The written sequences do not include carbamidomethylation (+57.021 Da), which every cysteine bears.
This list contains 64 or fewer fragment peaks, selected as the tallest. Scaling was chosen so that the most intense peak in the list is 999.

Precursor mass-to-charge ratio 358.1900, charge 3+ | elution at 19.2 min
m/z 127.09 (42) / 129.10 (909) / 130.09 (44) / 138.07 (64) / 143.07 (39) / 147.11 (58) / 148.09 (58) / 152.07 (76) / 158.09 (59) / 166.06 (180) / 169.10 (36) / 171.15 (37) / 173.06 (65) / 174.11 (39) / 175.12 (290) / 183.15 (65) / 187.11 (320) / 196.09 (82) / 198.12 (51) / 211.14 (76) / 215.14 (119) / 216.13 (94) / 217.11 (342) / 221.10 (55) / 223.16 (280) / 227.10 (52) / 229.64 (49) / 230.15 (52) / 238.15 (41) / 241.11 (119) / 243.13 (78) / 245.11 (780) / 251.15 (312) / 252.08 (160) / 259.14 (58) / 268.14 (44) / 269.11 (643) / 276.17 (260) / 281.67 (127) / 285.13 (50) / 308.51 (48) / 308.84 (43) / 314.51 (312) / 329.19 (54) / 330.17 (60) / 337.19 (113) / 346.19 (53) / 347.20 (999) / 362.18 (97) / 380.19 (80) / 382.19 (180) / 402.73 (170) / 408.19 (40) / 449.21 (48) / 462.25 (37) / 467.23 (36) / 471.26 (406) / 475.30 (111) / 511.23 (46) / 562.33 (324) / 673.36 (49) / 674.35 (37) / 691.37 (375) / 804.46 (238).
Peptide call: MHLESKATR - confident, 99%
PTMs: none; Calculated mass: 1071.5495 Da; Bond coverage: 8 of 8; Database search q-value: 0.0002; Protein's organism: Homo sapiens; Neutral mass: 1071.548 Da
Fragment assignments:
  347.20 y3
  269.11 b2
  471.26 y8^2
  691.37 y6
  562.33 y5
  251.15 HL internal
  314.51 y8^3
  175.12 y1
  223.16 HL-CO internal
  276.17 y2
  804.46 y7
  382.19 b3
  402.73 y7^2
  281.67 y5^2
  215.14 LE-CO internal
  241.11 a2
  337.19 y6-H2O^2
  475.30 y4
  362.18 HLE-H2O internal
  216.13 SK internal
  380.19 HLE internal
  243.13 LE internal
  330.17 y3-NH3
  158.09 y1-NH3
  259.14 y2-NH3
  329.19 y3-H2O
  346.19 y6^2
  198.12 SK-H2O internal
  673.36 y6-H2O
  229.64 y4-NH3^2
  511.23 b4
  238.15 y4^2
  174.11 y3^2
  462.25 y8-H2O^2
  674.35 y6-NH3
  467.23 HLES internal

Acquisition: Organism(s): Homo sapiens. Sample details: material: lens fiber cells; extract: urea-insoluble fraction; lens region: cortex. Proteins were proteolysed with trypsin. MS instrument: Q Exactive | fragmentation: HCD.